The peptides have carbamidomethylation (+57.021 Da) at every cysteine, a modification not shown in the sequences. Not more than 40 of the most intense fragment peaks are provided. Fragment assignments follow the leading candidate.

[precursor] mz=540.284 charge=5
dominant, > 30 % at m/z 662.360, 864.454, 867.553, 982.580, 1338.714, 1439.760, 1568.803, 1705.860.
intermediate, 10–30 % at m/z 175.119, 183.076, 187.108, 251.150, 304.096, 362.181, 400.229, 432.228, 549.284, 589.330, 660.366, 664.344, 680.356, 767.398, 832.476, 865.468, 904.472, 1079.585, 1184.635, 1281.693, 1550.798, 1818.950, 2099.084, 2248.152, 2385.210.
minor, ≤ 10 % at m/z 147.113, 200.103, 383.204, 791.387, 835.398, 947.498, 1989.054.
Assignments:
175.12: y1
400.23: y3
867.55: y7
982.58: y8
1184.64: y10
1281.69: y11
1338.71: y12
1439.76: y13
1568.80: y14
1705.86: y15
1818.95: y16
1989.05: y18
2248.15: y20
2385.21: y21
200.10: b2
383.20: y3-NH3
1550.80: y14-H2O
2099.08: y19-H2O
183.08: b2-NH3
251.15: internal LH
Match: AQLHMQGLLHETGPSDDRIVVPQR
Reliability: secure
PTMs: none; Elemental formula: C115H189N37O36S; Calculated monoisotopic mass: 2696.3817 Da; Matched intensity: 61%; Observed mass: 2696.384 Da; Order not shown by the fragments: A1-Q2, M5-Q6, G7-L8, S15-D16, R18-V21, P22-Q23

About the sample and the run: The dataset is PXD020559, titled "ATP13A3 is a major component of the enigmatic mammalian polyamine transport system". The sample analysed here came from Cricetulus griseus. Membrane fractions solubilised with amphipol A8-35, reduced with DTT, alkylated with iodoacetamide, trypsin digested; label-free nano LC-MS/MS (uPAC column, Ultimate 3000) on a Q Exactive HF, HCD fragmentation, processed with MaxQuant. Sample details: strain: CHO cells; material: cells; extract: membrane fraction. Protein cleavage by trypsin. The instrument used was Q Exactive HF. Multiply charged fragments may be listed at their singly charged m/z, since the data were charge-deconvoluted.